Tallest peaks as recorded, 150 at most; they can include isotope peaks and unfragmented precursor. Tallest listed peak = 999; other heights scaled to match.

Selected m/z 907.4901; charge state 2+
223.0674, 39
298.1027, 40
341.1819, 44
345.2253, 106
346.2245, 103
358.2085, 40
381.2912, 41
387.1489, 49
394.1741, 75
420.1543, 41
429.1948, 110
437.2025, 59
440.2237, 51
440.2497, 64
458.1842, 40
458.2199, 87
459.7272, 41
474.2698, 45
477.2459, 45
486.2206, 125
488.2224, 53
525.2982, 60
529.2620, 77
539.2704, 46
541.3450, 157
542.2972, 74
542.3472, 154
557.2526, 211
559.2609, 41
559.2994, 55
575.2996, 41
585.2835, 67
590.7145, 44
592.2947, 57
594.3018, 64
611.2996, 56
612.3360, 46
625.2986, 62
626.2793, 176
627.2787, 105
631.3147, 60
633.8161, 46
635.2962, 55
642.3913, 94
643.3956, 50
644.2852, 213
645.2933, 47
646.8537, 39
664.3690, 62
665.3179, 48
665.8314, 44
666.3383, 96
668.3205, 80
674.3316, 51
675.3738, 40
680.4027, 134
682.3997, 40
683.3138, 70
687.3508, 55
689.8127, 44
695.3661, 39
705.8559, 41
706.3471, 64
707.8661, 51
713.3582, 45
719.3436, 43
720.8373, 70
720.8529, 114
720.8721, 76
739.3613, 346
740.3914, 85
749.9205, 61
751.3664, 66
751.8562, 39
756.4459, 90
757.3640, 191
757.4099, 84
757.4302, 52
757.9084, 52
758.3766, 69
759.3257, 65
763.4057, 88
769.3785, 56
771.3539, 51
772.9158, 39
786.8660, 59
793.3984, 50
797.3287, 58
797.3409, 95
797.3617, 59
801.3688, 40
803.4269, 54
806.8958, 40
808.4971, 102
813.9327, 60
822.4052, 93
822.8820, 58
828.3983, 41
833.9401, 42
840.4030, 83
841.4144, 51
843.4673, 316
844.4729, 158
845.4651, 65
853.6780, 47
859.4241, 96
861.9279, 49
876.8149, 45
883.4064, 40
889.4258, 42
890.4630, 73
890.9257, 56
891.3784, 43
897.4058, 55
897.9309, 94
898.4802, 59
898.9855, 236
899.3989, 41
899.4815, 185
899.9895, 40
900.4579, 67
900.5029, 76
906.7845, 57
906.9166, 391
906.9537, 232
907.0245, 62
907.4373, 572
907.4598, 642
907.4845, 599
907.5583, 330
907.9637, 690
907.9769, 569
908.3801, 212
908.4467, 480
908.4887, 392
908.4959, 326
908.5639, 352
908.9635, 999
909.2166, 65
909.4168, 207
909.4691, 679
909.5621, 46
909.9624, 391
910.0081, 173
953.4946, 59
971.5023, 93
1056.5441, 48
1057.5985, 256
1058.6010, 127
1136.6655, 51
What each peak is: 345.2253 = y3, 541.3450 = y5, 642.3913 = y6, 756.4459 = y7, 843.4673 = y8, 1057.5985 = y10, 429.1948 = b4, 486.2206 = b5, 557.2526 = b6, 644.2852 = b7, 757.3640 = b8, 971.5023 = b10, 813.9327 = y16-NH3(2+), 626.2793 = b7-H2O, 739.3613 = b8-H2O, 840.4030 = b9-H2O, 953.4946 = b10-H2O, 529.2620 = a6, 898.4802 = parent-H2O(2+), 898.9855 = parent-NH3(2+), 907.4845 = parent(2+), 387.1489 = internal-EEGA, 627.2787 = b7-H2O iso1, 643.3956 = y6 iso1, 645.2933 = b7 iso1, 844.4729 = y8 iso1, 899.4815 = parent-NH3(2+) iso1, 899.9895 = parent-NH3(2+) iso2, 1058.6010 = y10 iso1
Likeliest peptide: AVEEGASITLSNTPVAVR (very strong)
Formula: C77H132N22O28; Precursor mass error: +4.1 ppm; Matched intensity: 24%; Backbone bonds with an ion: 10 of 17; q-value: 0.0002

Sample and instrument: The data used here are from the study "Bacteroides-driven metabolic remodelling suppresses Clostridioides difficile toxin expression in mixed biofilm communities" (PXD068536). Source organism: Phocaeicola dorei CL02T00C15. Sample details: strain: CL02T00C15; medium: SAB+ broth. Proteins were digested with trypsin. Recorded on timsTOF Pro.